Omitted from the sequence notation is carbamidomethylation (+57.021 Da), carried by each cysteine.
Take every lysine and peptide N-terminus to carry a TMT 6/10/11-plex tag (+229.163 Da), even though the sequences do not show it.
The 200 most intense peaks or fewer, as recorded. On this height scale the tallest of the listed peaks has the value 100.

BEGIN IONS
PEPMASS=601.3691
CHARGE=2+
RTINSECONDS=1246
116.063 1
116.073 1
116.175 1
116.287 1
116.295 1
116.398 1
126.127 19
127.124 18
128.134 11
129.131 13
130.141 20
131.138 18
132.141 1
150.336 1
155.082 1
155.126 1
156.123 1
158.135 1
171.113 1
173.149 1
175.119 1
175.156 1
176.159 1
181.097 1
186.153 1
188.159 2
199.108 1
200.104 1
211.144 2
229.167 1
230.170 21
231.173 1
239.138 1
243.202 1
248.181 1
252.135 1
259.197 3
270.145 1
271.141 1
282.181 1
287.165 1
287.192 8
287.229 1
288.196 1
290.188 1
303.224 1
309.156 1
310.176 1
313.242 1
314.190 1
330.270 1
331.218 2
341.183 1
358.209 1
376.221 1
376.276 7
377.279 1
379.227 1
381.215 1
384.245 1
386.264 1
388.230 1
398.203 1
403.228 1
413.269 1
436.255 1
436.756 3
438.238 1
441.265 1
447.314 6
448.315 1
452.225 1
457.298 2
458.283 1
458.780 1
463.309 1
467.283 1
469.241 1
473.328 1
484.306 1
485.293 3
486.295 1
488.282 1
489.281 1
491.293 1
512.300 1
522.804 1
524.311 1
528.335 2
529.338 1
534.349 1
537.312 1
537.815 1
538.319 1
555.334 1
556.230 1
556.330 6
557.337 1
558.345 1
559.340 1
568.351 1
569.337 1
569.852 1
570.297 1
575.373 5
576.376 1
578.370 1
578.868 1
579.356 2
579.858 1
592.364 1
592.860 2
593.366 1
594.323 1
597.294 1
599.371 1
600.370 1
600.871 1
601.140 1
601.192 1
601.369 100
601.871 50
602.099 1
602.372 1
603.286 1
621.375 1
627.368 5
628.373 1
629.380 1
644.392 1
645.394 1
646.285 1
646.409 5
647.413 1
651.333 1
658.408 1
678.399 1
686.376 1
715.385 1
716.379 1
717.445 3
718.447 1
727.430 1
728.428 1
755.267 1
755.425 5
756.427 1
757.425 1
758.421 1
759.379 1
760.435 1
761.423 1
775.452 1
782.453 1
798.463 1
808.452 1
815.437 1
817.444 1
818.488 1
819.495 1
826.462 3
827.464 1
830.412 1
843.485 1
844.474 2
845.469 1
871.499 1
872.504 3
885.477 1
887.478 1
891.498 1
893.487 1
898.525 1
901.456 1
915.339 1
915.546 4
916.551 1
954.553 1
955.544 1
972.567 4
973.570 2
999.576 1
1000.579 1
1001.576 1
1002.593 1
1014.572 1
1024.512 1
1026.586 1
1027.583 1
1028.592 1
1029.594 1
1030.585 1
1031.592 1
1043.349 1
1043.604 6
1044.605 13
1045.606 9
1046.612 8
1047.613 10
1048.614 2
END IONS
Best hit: GPTAAQAK 99%
Calculated mass: 1200.7232 Da; Share of listed intensity explained: 75%; Bonds covered: 7 of 7; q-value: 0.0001; Precursor neutral mass: 1200.724 Da; Order not fixed by the main ion series: none
Annotated peaks:
- 126.13: tag reporter
- 127.12: tag reporter
- 128.13: tag reporter
- 129.13: tag reporter
- 130.14: tag reporter
- 131.14: tag reporter
- 132.14: tag reporter M+1
- 230.17: tag ion
- 231.17: tag ion M+1
- 252.14: PTA-H2O internal
- 259.20: a1
- 270.15: PTA internal
- 271.14: AAQ internal
- 287.19: b1
- 288.20: b1 M+1
- 341.18: PTAA internal
- 376.28: y1
- 377.28: y1 M+1
- 384.25: b2
- 447.31: y2
- 448.32: y2 M+1
- 457.30: a3
- 467.28: b3-H2O
- 469.24: PTAAQ internal
- 485.29: b3
- 486.30: b3 M+1
- 528.34: a4
- 529.34: a4 M+1
- 556.33: b4
- 557.34: b4 M+1
- 575.37: y3
- 576.38: y3 M+1
- 592.36: p-H2O(2+)
- 592.86: p-NH3(2+)
- 593.37: p-NH3(2+) M+1
- 599.37: a5
- 600.37: a5 M+1
- 601.37: p(2+)
- 601.87: p(2+) M+1
- 602.37: p(2+) M+2
- 627.37: b5
- 628.37: b5 M+1
- 629.38: b5 M+2
- 646.41: y4
- 647.41: y4 M+1
- 717.45: y5
- 718.45: y5 M+1
- 727.43: a6
- 728.43: a6 M+1
- 755.43: b6
- 756.43: b6 M+1
- 757.43: b6 M+2
- 798.46: a7
- 808.45: b7-H2O
- 818.49: y6
- 819.50: y6 M+1
- 826.46: b7
- 827.46: b7 M+1
- 898.53: y7-NH3
- 915.55: y7
- 916.55: y7 M+1

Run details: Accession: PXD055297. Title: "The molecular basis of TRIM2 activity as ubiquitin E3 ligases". Species in the dataset: Homo sapiens and Mus musculus. Sample conditions: method: TMT isobaric labelling, high pH reversed-phase fractionation, nanoLC-MS/MS DDA; fraction: fraction 11. Protease: trypsin. MS2 fragmentation method: HCD.